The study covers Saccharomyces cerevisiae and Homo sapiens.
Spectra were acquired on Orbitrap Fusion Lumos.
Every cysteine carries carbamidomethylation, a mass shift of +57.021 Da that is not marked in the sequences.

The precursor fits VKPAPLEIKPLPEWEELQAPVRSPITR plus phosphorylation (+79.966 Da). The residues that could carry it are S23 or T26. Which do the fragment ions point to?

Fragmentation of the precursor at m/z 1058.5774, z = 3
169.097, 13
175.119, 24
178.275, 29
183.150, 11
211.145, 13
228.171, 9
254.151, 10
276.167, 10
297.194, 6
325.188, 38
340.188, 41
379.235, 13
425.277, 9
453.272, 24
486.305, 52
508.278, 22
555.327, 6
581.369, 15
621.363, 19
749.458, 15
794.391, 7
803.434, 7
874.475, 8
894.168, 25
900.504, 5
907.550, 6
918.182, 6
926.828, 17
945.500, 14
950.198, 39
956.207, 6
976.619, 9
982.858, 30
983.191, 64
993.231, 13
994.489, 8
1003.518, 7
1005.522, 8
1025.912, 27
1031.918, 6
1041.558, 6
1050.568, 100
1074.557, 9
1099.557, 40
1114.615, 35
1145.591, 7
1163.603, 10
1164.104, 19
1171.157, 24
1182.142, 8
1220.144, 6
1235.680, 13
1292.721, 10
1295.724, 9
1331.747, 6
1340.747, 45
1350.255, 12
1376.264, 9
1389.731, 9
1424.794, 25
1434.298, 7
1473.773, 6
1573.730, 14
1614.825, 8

The location is S23: VKPAPLEIKPLPEWEELQAPVRS[Phospho]PITR. S23 fits y2 at 276.167 and y4 at 486.305; the alternative, T26, fails to.

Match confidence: confident
Identified fragments: 169.097 is int(PA); 175.119 is y1; 211.145 is b2-NH3; 228.171 is b2; 276.167 is y2; 297.194 is int(KPA); 340.188 is int(PLE); 379.235 is b4-NH3; 453.272 is int(PLEI); 486.305 is y4; 508.278 is int(PAPLE); 555.327 is y5-H3PO4; 581.369 is int(PLEIK); 621.363 is int(PAPLEI); 907.550 is y8-H3PO4; 945.500 is y16-H3PO4++; 976.619 is b9; 982.858 is y25+++; 983.191 is y25+++ 13C; 994.489 is y16++; 1005.522 is y8; 1025.912 is p-H3PO4+++; 1050.568 is y18-H3PO4++; 1099.557 is y18++; 1114.615 is y19-H3PO4++; 1163.603 is y19++; 1164.104 is y19++ 13C; 1171.157 is y20-H3PO4++; 1220.144 is y20++; 1235.680 is y21-H3PO4++; 1295.724 is b23-H3PO4++; 1340.747 is y23-H3PO4++; 1376.264 is y24-H3PO4++; 1389.731 is y23++; 1424.794 is y25-H3PO4++; 1473.773 is y25++